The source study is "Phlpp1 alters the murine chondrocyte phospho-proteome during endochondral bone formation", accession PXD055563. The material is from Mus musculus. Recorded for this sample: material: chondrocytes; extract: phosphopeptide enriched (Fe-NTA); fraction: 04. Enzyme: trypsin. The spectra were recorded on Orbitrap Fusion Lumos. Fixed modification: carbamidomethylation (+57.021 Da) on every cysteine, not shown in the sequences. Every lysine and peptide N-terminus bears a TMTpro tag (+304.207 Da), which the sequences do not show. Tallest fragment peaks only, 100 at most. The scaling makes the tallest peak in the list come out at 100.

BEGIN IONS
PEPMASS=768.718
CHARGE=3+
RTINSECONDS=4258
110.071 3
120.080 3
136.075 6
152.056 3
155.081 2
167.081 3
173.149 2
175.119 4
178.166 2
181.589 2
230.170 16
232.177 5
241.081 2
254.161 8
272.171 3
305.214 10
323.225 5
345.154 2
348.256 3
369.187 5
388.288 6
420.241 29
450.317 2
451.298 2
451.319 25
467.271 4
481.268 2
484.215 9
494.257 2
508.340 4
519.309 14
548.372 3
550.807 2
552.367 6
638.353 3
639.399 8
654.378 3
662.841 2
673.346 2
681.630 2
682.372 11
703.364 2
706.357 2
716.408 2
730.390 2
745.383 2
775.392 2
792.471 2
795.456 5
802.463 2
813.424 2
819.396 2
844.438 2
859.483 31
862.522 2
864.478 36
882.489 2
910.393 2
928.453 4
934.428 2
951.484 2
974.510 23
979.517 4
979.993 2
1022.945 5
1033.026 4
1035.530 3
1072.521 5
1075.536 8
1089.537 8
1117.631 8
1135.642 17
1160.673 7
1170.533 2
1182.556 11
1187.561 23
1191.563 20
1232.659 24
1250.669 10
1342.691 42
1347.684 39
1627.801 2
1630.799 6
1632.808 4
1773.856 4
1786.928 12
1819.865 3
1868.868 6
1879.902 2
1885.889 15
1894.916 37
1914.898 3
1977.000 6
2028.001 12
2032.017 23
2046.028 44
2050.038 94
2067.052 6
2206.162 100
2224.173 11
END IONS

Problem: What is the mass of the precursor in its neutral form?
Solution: 2303.132 Da, i.e. (m/z − 1.00728) × 3.

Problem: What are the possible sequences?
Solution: DVYLS(+79.97)PRDDGYSTK - very high

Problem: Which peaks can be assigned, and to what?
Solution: Y immonium 136.075 | tag ion 305.214 | int. PRD 369.187 | b1 420.241 | y1 451.319 | int. PRDD 484.215 | b2 519.309 | y2 552.367 | y3 639.399 | a3 654.378 | y9-H2O²⁺ 662.841 | b3 682.372 | y10-H3PO4²⁺ 706.357 | b4 795.456 | y4 802.463 | y12-H3PO4²⁺ 844.438 | y5 859.483 | b5-H3PO4 864.478 | y6 974.510 | y7 1089.537 | b7-H3PO4 1117.631 | b8-H3PO4 1232.659 | y9 1342.691 | b9-H3PO4 1347.684 | y13-H3PO4 1786.928

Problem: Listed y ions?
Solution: y1, y2, y3, y4, y5, y6, y7 and y9.

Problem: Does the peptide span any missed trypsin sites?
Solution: Cleavage was missed after R7, for a total of 1.

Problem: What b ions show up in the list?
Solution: b1, b2, b3 and b4.